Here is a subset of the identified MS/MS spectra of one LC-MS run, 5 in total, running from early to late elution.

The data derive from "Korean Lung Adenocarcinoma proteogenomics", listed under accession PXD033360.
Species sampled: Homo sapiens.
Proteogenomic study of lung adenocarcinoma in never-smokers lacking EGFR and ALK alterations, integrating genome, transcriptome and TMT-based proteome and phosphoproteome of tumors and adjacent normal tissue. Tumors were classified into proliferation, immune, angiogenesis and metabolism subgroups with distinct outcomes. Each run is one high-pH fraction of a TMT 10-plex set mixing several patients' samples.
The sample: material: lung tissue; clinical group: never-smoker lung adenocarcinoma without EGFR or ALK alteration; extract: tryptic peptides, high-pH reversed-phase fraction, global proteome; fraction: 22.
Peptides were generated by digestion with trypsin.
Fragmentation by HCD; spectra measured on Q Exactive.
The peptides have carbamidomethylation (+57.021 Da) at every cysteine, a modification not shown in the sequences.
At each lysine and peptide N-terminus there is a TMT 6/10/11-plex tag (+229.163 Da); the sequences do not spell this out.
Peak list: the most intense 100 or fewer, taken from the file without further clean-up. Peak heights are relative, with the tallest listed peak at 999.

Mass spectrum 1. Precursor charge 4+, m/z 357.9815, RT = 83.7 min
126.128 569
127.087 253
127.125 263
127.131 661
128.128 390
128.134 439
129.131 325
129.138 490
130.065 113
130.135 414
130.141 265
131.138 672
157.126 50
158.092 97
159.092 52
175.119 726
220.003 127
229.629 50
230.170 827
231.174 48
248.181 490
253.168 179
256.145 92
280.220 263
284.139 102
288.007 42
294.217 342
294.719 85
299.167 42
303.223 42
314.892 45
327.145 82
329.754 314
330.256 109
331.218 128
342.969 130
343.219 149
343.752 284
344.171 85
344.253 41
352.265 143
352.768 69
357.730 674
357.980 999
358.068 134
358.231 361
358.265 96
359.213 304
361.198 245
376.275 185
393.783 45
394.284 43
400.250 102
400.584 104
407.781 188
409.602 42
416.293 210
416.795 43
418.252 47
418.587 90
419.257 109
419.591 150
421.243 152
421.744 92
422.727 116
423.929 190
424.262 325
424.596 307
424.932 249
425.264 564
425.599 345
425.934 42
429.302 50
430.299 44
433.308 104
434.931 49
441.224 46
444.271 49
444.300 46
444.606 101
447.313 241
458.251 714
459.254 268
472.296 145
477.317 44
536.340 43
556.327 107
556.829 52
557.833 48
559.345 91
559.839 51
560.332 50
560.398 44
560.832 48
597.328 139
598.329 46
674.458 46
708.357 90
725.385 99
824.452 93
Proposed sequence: KVQRPWR isolated at M+1 (prob. 99%)
Modified residues: only the fixed ones; Source protein: Propionyl-CoA carboxylase beta chain, mitochondrial (PCCB, P05166); Protein's organism: Homo sapiens
Peaks accounted for: 126.128 reporter ion; 127.125 reporter ion; 127.131 reporter ion; 128.128 reporter ion; 128.134 reporter ion; 129.131 reporter ion; 129.138 reporter ion; 130.135 reporter ion; 130.141 reporter ion; 131.138 reporter ion; 158.092 y1-NH3; 159.092 imm. W; 175.119 y1; 229.629 y3^2+; 230.170 whole tag; 231.174 whole tag isotope; 294.217 b1^2+; 294.719 b1^2+ isotope; 299.167 y4-NH3^2+; 343.752 b2^2+; 344.171 y2-NH3; 344.253 b2^2+ isotope; 357.730 p^4+; 357.980 p^4+ isotope; 358.231 p^4+ 2nd isotope; 361.198 y2; 407.781 b3^2+; 421.243 y6^2+; 421.744 y6^2+ isotope; 441.224 y3-NH3; 458.251 y3; 459.254 y3 isotope; 477.317 b4-NH3^2+; 597.328 y4-NH3; 598.329 y4-NH3 isotope; 725.385 y5-NH3; 824.452 y6-NH3

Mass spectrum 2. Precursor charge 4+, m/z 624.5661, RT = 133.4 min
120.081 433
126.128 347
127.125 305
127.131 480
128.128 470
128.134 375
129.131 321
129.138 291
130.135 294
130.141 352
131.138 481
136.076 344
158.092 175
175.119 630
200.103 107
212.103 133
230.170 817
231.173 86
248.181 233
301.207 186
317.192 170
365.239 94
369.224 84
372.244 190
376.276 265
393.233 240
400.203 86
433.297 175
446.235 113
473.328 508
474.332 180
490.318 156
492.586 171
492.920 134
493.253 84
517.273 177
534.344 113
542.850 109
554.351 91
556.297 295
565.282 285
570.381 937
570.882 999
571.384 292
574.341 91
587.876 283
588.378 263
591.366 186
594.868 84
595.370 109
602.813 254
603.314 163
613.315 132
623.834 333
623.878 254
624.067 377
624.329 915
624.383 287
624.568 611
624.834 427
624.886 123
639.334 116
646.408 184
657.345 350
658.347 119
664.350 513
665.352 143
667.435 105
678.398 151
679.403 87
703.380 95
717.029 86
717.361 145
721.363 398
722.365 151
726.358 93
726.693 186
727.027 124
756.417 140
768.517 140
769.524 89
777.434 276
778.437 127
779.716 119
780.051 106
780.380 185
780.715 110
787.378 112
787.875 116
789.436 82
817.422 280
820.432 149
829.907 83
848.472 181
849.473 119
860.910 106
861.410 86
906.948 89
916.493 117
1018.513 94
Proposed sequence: YYTVFDRDNNRVGFAEAAR isolated at M+2 (prob. 99%)
Modified residues: only the fixed ones; Source protein: Cathepsin D (CTSD, P07339); Protein's organism: Homo sapiens
Peaks accounted for: 120.081 imm. F; 126.128 reporter ion; 127.125 reporter ion; 127.131 reporter ion; 128.128 reporter ion; 128.134 reporter ion; 129.131 reporter ion; 129.138 reporter ion; 130.135 reporter ion; 130.141 reporter ion; 131.138 reporter ion; 136.076 imm. Y; 158.092 y1-NH3; 175.119 y1; 230.170 whole tag; 231.173 whole tag isotope; 317.192 y3; 365.239 a1; 393.233 b1; 446.235 y4; 492.586 y13^3+; 492.920 y13^3+ isotope; 493.253 y13^3+ 2nd isotope; 517.273 y5; 556.297 b2; 602.813 y11^2+; 603.314 y11^2+ isotope; 624.067 p^4+; 639.334 b3-H2O; 657.345 b3; 658.347 b3 isotope; 721.363 y7; 722.365 y7 isotope; 726.358 b16^3+; 726.693 b16^3+ isotope; 727.027 b16^3+ 2nd isotope; 756.417 b4; 787.378 y14-NH3^2+; 787.875 y14-NH3^2+ isotope; 820.432 y8; 860.910 y15-NH3^2+; 861.410 y15-NH3^2+ isotope; 906.948 b13-NH3^2+; 1018.513 b6

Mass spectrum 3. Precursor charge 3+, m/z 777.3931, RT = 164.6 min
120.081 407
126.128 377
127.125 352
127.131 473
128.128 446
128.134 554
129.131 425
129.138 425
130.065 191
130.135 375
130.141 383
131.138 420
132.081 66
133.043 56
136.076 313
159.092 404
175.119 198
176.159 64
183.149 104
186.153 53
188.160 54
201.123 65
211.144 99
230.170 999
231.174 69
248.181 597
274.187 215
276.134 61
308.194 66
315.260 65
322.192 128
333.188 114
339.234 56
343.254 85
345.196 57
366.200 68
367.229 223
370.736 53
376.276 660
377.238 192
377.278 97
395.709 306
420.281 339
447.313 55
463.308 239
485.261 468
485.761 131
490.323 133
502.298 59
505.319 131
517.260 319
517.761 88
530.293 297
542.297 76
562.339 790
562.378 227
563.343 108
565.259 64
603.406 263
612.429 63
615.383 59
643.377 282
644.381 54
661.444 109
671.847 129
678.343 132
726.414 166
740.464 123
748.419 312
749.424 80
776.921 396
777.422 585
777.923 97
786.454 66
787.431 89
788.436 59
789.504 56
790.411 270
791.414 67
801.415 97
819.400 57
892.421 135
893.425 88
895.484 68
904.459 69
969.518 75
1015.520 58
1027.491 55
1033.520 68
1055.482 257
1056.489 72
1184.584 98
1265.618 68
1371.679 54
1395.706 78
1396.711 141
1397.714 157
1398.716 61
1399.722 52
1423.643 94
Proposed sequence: HYLM[Oxidation]WGLSSDFWGEK (prob. 99%)
Modified residues: oxidation on M4; Mass error: -1.4 ppm; Source protein: Complement C3 (C3, P01024); Protein's organism: Homo sapiens
Peaks accounted for: 120.081 imm. F; 126.128 reporter ion; 127.125 reporter ion; 127.131 reporter ion; 128.128 reporter ion; 128.134 reporter ion; 129.131 reporter ion; 129.138 reporter ion; 130.135 reporter ion; 130.141 reporter ion; 131.138 reporter ion; 136.076 imm. Y; 159.092 imm. W; 201.123 int. LS; 230.170 whole tag; 231.174 whole tag isotope; 322.192 b3^2+; 339.234 a1; 366.200 y4-NH3^2+; 367.229 b1; 376.276 y1; 377.278 y1 isotope; 395.709 b4^2+; 502.298 a2; 505.319 y2; 517.260 b6^2+; 517.761 b6^2+ isotope; 530.293 b2; 562.339 y3; 563.343 y3 isotope; 615.383 a3; 643.377 b3; 644.381 b3 isotope; 726.414 b4-CH4SO; 748.419 y4; 749.424 y4 isotope; 790.411 b4; 791.414 b4 isotope; 895.484 y5; 969.518 b6-CH4SO; 1033.520 b6; 1184.584 y8

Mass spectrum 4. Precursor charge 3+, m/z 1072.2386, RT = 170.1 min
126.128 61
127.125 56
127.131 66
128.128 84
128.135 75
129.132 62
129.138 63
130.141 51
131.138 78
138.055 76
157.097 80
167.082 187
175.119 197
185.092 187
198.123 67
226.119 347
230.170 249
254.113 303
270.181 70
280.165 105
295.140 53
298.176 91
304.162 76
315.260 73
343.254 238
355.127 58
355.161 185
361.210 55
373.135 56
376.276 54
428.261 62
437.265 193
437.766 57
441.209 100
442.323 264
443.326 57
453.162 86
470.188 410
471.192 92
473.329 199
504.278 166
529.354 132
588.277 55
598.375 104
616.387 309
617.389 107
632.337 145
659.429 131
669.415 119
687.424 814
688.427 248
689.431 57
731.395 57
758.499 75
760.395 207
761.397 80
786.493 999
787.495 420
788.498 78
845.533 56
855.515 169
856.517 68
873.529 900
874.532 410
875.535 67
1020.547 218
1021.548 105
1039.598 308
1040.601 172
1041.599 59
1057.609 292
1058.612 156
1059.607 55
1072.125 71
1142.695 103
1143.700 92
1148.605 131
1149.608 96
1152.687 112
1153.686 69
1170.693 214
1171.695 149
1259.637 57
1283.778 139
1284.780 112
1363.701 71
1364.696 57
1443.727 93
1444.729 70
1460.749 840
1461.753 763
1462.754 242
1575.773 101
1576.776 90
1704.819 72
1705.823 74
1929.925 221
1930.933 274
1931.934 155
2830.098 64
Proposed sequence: LVSSAVSPSIIPQEDPSQQFLQQSLER isolated at M+2 (prob. 98%)
Modified residues: only the fixed ones; Source protein: Integrator complex subunit 4 (INTS4, Q96HW7); Protein's organism: Homo sapiens
Peaks accounted for: 126.128 reporter ion; 127.125 reporter ion; 127.131 reporter ion; 128.128 reporter ion; 128.135 reporter ion; 129.132 reporter ion; 129.138 reporter ion; 130.141 reporter ion; 131.138 reporter ion; 157.097 int. SP-CO; 167.082 int. SP-H2O; 175.119 y1; 185.092 int. SP; 198.123 int. PQ-CO; 226.119 int. PQ; 230.170 whole tag; 280.165 int. PSI-H2O; 298.176 int. PSI; 304.162 y2; 315.260 a1; 343.254 b1; 355.127 int. QED-H2O; 355.161 int. PQE; 373.135 int. QED; 441.209 int. PSQQ; 442.323 b2; 443.326 b2 isotope; 470.188 int. PQED; 471.192 int. PQED isotope; 504.278 y4; 529.354 b3; 588.277 int. PSQQF; 598.375 b4-H2O; 616.387 b4; 617.389 b4 isotope; 632.337 y5; 659.429 a5; 669.415 b5-H2O; 687.424 b5; 688.427 b5 isotope; 689.431 b5 2nd isotope; 758.499 a6; 760.395 y6; 761.397 y6 isotope; 786.493 b6; 787.495 b6 isotope; 788.498 b6 2nd isotope; 845.533 a7; 855.515 b7-H2O; 856.517 b7-H2O isotope; 873.529 b7; 874.532 b7 isotope; 875.535 b7 2nd isotope; 1020.547 y8; 1021.548 y8 isotope; 1039.598 b9-H2O; 1040.601 b9-H2O isotope; 1041.599 b9-H2O 2nd isotope; 1057.609 b9; 1058.612 b9 isotope; 1059.607 b9 2nd isotope; 1142.695 a10; 1143.700 a10 isotope; 1148.605 y9; 1149.608 y9 isotope; 1152.687 b10-H2O; 1153.686 b10-H2O isotope; 1170.693 b10; 1171.695 b10 isotope; 1259.637 y10-NH3; 1283.778 b11; 1284.780 b11 isotope; 1363.701 y11; 1364.696 y11 isotope; 1443.727 y12-NH3; 1444.729 y12-NH3 isotope; 1460.749 y12; 1461.753 y12 isotope; 1462.754 y12 2nd isotope; 1575.773 y13; 1576.776 y13 isotope; 1704.819 y14; 1705.823 y14 isotope; 1929.925 y16; 1930.933 y16 isotope; 1931.934 y16 2nd isotope

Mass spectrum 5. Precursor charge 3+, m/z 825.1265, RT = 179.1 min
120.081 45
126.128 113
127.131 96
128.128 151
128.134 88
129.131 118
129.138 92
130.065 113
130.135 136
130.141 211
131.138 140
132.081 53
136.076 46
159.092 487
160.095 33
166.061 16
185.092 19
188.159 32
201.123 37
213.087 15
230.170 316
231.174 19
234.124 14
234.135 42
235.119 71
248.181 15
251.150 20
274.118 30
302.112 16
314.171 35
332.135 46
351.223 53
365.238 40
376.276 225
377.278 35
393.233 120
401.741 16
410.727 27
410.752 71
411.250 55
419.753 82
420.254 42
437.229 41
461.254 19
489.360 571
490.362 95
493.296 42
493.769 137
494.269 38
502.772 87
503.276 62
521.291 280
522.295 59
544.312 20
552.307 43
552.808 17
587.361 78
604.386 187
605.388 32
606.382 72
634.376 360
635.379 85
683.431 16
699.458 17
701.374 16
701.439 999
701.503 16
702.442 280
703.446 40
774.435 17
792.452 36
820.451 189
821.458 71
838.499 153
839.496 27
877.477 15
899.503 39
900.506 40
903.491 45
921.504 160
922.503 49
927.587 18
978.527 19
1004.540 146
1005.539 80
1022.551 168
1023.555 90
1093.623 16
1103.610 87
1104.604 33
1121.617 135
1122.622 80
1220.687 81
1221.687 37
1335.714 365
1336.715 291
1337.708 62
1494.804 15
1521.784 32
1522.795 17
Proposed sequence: YQIWTTVVDWIHPDLK isolated at M+1 (prob. 99%)
Modified residues: only the fixed ones; Source protein: Complement factor I (CFI, P05156); Protein's organism: Homo sapiens
Peaks accounted for: 126.128 reporter ion; 127.131 reporter ion; 128.128 reporter ion; 128.134 reporter ion; 129.131 reporter ion; 129.138 reporter ion; 130.135 reporter ion; 130.141 reporter ion; 131.138 reporter ion; 136.076 imm. Y; 159.092 imm. W; 160.095 imm. W isotope; 185.092 int. PD-CO; 201.123 int. TV; 213.087 int. PD; 230.170 whole tag; 231.174 whole tag isotope; 235.119 int. HP; 251.150 int. IH; 274.118 int. DW-CO; 302.112 int. DW; 314.171 int. VVD; 351.223 y4^2+; 365.238 a1; 376.276 y1; 377.278 y1 isotope; 393.233 b1; 419.753 y5^2+; 420.254 y5^2+ isotope; 437.229 int. WIH; 489.360 y2; 490.362 y2 isotope; 493.296 a2; 521.291 b2; 522.295 b2 isotope; 587.361 y3-NH3; 604.386 y3; 605.388 y3 isotope; 606.382 a3; 634.376 b3; 635.379 b3 isotope; 683.431 y4-H2O; 701.439 y4; 702.442 y4 isotope; 703.446 y4 2nd isotope; 820.451 b4; 821.458 b4 isotope; 838.499 y5; 839.496 y5 isotope; 903.491 b5-H2O; 921.504 b5; 922.503 b5 isotope; 1004.540 b6-H2O; 1005.539 b6-H2O isotope; 1022.551 b6; 1023.555 b6 isotope; 1093.623 a7; 1103.610 b7-H2O; 1104.604 b7-H2O isotope; 1121.617 b7; 1122.622 b7 isotope; 1220.687 b8; 1221.687 b8 isotope; 1335.714 b9; 1336.715 b9 isotope; 1337.708 b9 2nd isotope; 1521.784 b10; 1522.795 b10 isotope